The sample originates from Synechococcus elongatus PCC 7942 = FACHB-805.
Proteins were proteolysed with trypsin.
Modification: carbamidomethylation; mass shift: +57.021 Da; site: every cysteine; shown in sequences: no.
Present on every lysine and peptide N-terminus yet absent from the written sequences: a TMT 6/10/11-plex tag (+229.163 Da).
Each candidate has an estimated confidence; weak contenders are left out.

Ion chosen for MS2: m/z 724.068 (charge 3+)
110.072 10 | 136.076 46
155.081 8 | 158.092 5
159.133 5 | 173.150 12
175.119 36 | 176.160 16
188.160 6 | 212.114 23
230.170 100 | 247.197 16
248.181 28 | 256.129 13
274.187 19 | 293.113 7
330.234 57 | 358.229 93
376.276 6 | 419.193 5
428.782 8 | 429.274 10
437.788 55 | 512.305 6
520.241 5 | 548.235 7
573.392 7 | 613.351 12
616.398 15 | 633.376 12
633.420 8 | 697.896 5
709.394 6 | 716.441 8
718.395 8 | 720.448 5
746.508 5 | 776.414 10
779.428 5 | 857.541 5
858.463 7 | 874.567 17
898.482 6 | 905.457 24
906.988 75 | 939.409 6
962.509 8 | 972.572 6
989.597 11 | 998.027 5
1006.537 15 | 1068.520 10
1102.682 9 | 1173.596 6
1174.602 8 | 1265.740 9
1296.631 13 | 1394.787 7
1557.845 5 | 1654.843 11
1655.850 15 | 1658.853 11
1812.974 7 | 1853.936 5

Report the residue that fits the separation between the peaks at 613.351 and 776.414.
Difference 163.063, in line with tyrosine (Y) (residue mass 163.063).

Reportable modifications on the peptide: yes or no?
Nope.

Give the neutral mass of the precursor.
Neutral mass: 2169.182 Da; formula: (m/z − 1.00728) × 3.

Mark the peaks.
175.119 y1
633.420 y3
746.508 y4
874.567 y5
437.788 y5^2
989.597 y6
1102.682 y7
1265.740 y8
633.376 y8^2
1394.787 y9
697.896 y9^2
1557.845 y10
779.428 y10^2
858.463 y12^2
1812.974 y13
906.988 y13^2
358.229 b1
512.305 b3
613.351 b4
776.414 b5
905.457 b6
1068.520 b7
1296.631 b9
158.092 y1-NH3
616.398 y3-NH3
857.541 y5-NH3
428.782 y5-H2O^2
429.274 y5-NH3^2
972.572 y6-NH3
898.482 y13-NH3^2
330.234 a1
718.395 prec-NH3^3
155.081 int. PG
256.129 int. PGT
293.113 int. YE
419.193 int. PGTY
520.241 int. YLDQ
548.235 int. PGTYE
136.076 imm(Y)
230.170 whole tag

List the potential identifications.
QPGTYEYLDQITKR
Probability correct: 99%

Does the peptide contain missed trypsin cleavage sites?
The number of missed sites is 1: after K13.

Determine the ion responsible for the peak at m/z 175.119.
Assignment for m/z 175.119: y1, i.e. the last residue (R), charge 1+.

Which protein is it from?
Glutamate-1-semialdehyde 2,1-aminomutase (hemL, Q31QJ2), residues 325 to 338 (other genes whose proteins hold it: 1).

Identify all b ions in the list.
b1, b3, b4, b5, b6, b7 and b9.